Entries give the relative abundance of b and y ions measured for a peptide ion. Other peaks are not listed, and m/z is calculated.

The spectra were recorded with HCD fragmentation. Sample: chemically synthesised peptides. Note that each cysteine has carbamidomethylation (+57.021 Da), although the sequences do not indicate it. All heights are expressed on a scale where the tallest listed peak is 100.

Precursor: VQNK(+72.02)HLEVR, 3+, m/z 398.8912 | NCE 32
175.119	50	y1
228.134	26	b2
258.661	1	y4 2+
274.187	72	y2
327.190	41	y5 2+
340.180	6	b5 2+
403.230	58	y3
427.248	37	y6 2+
461.243	5	b7 2+
484.270	100	y7 2+
516.314	56	y4
542.293	2	b4
548.299	46	y8 2+
653.373	71	y5
679.352	7	b5
853.489	11	y6
921.479	1	b7
967.532	2	y7

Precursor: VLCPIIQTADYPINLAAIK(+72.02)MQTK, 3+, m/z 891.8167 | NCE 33
147.113	17	y1
213.160	15	b2
248.160	8	y2
254.133	6	y4 2+
376.219	13	y3
507.260	22	y4
707.376	53	y5
820.460	44	y6
891.497	100	y7
962.534	44	y8
1075.618	16	y9
1189.661	42	y10
1213.645	8	b21 2+
1274.645	21	b11
1399.798	20	y12
1484.782	9	b13

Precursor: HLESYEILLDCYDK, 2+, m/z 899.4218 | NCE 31
147.113	34	y1
251.150	100	b2
262.140	29	y2
425.203	12	y3
436.711	4	b7 2+
467.225	20	b4
549.795	2	b9 2+
585.234	35	y4
630.288	5	b5
666.313	1	y10 2+
700.261	32	y5
759.331	13	b6
813.345	27	y6
872.415	20	b7
926.429	20	y7
985.499	10	b8
1039.513	12	y8
1098.583	6	b9
1168.555	8	y9
1213.610	8	b10
1331.619	7	y10
1373.641	1	b11
1418.651	14	y11
1547.693	37	y12
1651.731	1	b13
1660.777	8	y13

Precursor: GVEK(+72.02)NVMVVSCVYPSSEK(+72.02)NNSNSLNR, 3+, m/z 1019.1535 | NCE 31
157.097	8	b2
175.119	14	y1
286.140	2	b3
289.162	13	y2
302.164	1	y5 2+
350.187	1	b6 2+
402.246	5	y3
415.707	1	b7 2+
465.242	8	b8 2+
486.256	14	b4
489.278	13	y4
514.776	13	b9 2+
558.292	4	b10 2+
559.781	5	y9 2+
600.299	7	b5
603.321	11	y5
667.818	3	y11 2+
690.353	19	y6
699.367	22	b6
711.334	5	y12 2+
759.861	100	y13 2+
804.396	13	y7
830.408	19	b7
841.392	42	y14 2+
890.927	3	y15 2+
918.439	32	y8
929.476	34	b8
1028.544	17	b9
1063.992	1	y18 2+
1069.511	1	b18 2+
1115.577	5	b10
1118.555	24	y9
1126.532	1	b19 2+
1179.047	1	y20 2+
1247.597	12	y10
1275.607	1	b11
1334.630	13	y11
1374.676	1	b12
1384.149	1	b24 2+
1421.661	10	y12
1450.182	10	y24 2+
1518.714	65	y13
1681.778	9	y14
1780.846	1	y15

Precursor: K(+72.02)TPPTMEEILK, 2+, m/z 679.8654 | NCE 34
147.113	31	y1
260.197	9	y2
302.171	23	b2
399.224	3	b3
480.757	25	y8 2+
502.324	4	y4
529.284	100	y9 2+
631.366	3	y5
762.407	6	y6
863.454	9	y7
960.507	41	y8
1057.560	90	y9
1158.608	20	y10

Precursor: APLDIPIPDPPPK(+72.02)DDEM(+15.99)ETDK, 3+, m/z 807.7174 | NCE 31
147.113	24	y1
169.097	21	b2
262.140	9	y2
282.181	5	b3
397.208	40	b4
442.171	1	y7 2+
492.230	1	y4
510.292	16	b5
639.265	2	y5
648.269	18	y10 2+
696.795	19	y11 2+
720.429	9	b7
745.322	100	y12 2+
768.308	1	y6
802.835	2	y13 2+
817.482	1	b8
827.422	1	b15 2+
851.362	2	y14 2+
932.509	10	b9
956.430	9	y16 2+
965.461	3	b17 2+
1198.478	2	y9
1223.667	1	b12
1295.531	6	y10
1392.583	2	y11
1489.636	9	y12
1604.663	2	y13
1701.716	1	y14

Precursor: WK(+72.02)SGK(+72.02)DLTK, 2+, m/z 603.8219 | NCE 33
147.113	13	y1
248.160	11	y2
361.245	10	y3
387.203	13	b2
423.703	1	b6 2+
474.235	3	b3
476.271	9	y4
510.782	3	y8 2+
531.256	1	b4
676.388	3	y5
731.372	1	b5
733.409	18	y6
820.441	100	y7
846.399	2	b6
959.483	1	b7
1020.557	37	y8

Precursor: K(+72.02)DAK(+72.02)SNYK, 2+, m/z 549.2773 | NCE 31
147.113	53	y1
294.155	1	b4 2+
310.176	31	y2
316.150	71	b2
387.187	51	b3
391.706	1	y6 2+
394.693	1	b6 2+
424.219	19	y3
449.219	1	y7 2+
511.251	66	y4
587.304	12	b4
674.336	2	b5
711.367	39	y5
782.404	100	y6
788.378	3	b6
897.431	93	y7
951.442	1	b7

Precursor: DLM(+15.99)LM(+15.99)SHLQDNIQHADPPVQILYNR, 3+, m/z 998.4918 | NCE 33
175.119	7	y1
229.118	5	b2
289.162	1	y2
376.154	9	b3
452.225	3	y3
489.238	2	b4
501.790	1	y8 2+
550.317	12	y9 2+
565.309	3	y4
608.770	1	b10 2+
636.273	1	b5
665.792	1	b11 2+
678.393	1	y5
711.878	4	y12 2+
722.334	1	b12 2+
723.305	1	b6
806.452	4	y6
854.893	1	b14 2+
860.364	2	b7
889.471	3	y15 2+
890.411	1	b15 2+
905.520	1	y7
947.925	4	b16 2+
973.448	2	b8
1002.573	8	y8
1011.014	1	y17 2+
1067.556	2	y18 2+
1099.626	100	y9
1101.507	1	b9
1136.085	2	y19 2+
1179.601	3	y20 2+
1214.653	12	y10
1216.534	2	b10
1285.690	8	y11
1330.577	2	b11
1422.749	6	y12
1443.661	2	b12
1550.807	2	y13
1571.719	3	b13

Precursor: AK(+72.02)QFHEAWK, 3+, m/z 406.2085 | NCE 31
147.113	100	y1
272.160	44	b2
274.147	5	b4 2+
333.192	24	y2
335.669	12	y5 2+
342.677	5	b5 2+
400.219	17	b3
404.229	30	y3
442.717	3	b7 2+
473.233	7	y7 2+
533.272	40	y4
547.287	23	b4
573.291	53	y8 2+
670.331	29	y5
684.346	1	b5
813.389	21	b6
817.399	12	y6
884.426	10	b7
945.458	3	y7

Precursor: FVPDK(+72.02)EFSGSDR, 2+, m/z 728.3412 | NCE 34
175.119	20	y1
247.144	8	b2
290.146	2	y2
377.178	2	y3
434.199	12	y4
499.233	4	y8 2+
521.231	29	y5
556.746	1	y9 2+
605.273	100	y10 2+
668.300	47	y6
797.342	40	y7
997.458	44	y8
1112.485	50	y9
1209.538	94	y10

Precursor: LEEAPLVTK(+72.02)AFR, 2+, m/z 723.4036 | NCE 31
175.119	13	y1
243.134	46	b2
322.187	2	y2
372.177	17	b3
393.224	5	y3
502.300	16	y8 2+
537.819	1	y9 2+
593.341	8	y4
602.340	3	y10 2+
694.388	18	y5
793.457	19	y6
906.541	13	y7
1003.594	100	y8
1074.631	9	y9
1203.673	19	y10
1271.688	1	b11
1332.716	1	y11

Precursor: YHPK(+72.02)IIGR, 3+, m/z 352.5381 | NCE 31
116.574	1	y2 2+
173.116	9	y3 2+
175.119	31	y1
229.658	1	y4 2+
232.140	64	y2
299.653	15	b4 2+
301.130	51	b2
329.716	1	y5 2+
345.224	100	y3
356.195	1	b5 2+
378.242	16	y6 2+
398.182	4	b3
441.248	1	b7 2+
446.772	3	y7 2+
458.309	25	y4
598.298	38	b4
658.425	3	y5
711.382	13	b5
755.477	1	y6

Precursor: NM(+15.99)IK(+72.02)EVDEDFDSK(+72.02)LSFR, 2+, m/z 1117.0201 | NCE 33
175.119	22	y1
262.086	100	b2
322.187	6	y2
375.170	30	b3
409.219	16	y3
522.303	5	y4
575.286	7	b4
809.452	47	y6
924.479	9	y7
1071.547	27	y8
1186.574	15	y9
1315.616	22	y10
1430.643	25	y11
1529.712	22	y12
1658.754	16	y13
1858.870	16	y14
1971.955	8	y15